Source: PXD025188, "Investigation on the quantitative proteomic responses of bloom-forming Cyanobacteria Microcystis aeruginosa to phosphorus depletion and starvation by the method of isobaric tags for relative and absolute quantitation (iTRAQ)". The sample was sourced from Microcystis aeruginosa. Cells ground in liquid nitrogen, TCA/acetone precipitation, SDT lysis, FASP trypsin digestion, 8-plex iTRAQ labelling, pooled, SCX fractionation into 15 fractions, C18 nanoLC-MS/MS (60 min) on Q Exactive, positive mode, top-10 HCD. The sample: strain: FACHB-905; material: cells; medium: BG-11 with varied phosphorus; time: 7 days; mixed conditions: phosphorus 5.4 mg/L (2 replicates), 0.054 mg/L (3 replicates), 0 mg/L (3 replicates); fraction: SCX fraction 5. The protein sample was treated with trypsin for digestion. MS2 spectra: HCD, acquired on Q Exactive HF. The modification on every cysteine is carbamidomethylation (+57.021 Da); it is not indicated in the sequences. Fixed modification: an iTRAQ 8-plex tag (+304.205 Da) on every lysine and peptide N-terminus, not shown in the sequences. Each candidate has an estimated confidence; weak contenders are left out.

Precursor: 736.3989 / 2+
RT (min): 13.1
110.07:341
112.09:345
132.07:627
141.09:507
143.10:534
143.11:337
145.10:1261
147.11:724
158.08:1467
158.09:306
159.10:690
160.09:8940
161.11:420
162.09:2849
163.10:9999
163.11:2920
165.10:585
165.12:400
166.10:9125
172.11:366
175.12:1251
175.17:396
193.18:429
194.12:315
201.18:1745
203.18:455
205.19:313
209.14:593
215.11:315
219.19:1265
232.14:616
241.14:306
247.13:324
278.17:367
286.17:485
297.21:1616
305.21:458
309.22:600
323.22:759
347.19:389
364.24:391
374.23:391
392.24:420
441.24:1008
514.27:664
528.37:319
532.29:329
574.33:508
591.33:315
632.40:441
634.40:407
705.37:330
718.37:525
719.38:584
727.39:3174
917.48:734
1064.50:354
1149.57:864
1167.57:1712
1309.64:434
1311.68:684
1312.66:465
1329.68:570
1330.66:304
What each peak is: 175.12 y1 +R; 232.14 y2 +G; 574.33 y5 +TQI; 917.48 y8 +TNQ; 392.24 b1 +S; 158.09 y1-17; 215.11 y2-17; 364.24 a1; 727.39 parent-18^2; 112.09 Imm-R-17
Candidate: SYTNQTQIGR
Conf.: good
Runners-up: -
Elemental formula: C55[13C]7H102N19[15N]O21
Precursor error: +6.7 ppm
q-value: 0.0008
Precursor neutral mass: 1470.783 Da